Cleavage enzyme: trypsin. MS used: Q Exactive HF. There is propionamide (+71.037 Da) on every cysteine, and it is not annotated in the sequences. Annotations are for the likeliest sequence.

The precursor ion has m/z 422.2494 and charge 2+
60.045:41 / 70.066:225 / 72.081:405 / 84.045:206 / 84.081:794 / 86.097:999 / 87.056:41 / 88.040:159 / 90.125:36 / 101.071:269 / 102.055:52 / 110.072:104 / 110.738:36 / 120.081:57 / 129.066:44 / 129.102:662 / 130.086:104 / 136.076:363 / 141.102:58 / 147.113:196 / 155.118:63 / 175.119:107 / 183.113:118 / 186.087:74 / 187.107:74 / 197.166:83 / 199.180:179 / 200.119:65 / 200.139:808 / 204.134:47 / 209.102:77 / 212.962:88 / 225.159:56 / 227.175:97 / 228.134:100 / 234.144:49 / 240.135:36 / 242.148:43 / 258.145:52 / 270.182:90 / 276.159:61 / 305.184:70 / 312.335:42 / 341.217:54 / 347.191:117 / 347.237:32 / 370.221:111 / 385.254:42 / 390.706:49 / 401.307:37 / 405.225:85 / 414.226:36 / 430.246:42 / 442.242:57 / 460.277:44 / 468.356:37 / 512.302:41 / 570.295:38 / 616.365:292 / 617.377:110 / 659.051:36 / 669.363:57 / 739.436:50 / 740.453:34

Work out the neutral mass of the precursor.
842.484 Da, which is the difference m/z − 1.00728 multiplied by 2.

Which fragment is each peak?
imm(V): 72.081
imm(E-H2O): 84.045
imm(K-NH3): 84.081
imm(L/I): 86.097
a1+: 87.056
imm(E): 102.055
y1-H2O+: 129.102
y1-NH3+: 130.086
y1+: 147.113
a2+: 200.139
b2+: 228.134
y2-H2O+: 258.145
int. IGV: 270.182
y2+: 276.159
int. GVIA: 341.217
y3+: 347.191
y4+: 460.277
y6+: 616.365

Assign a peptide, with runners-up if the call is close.
NIGVIAEK
Posterior probability: 0.98
Also possible: -

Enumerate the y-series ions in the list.
y1, y2, y3, y4 and y6.

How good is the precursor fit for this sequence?
The computed m/z is 422.2504; the error is therefore -2.3 ppm.

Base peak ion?
The ion imm(L/I) accounts for m/z 86.097: the immonium ion of leucine or isoleucine.